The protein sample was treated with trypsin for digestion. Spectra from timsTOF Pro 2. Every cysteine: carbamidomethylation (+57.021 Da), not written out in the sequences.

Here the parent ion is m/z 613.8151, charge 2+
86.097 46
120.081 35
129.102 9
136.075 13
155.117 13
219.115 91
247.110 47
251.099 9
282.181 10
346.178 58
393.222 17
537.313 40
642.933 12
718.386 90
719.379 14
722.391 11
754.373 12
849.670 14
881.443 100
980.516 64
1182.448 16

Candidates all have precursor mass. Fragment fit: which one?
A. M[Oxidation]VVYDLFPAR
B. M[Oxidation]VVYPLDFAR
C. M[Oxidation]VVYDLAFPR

Best fit: B

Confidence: high
What each peak is:
* 393.222 = y3
* 718.386 = y6
* 881.443 = y7
* 980.516 = y8
* 247.110 = b2
* 346.178 = b3
* 719.379 = b6
* 282.181 = b3-CH4SO
* 219.115 = a2
* 86.097 = imm L/I
* 120.081 = imm F
* 136.075 = imm Y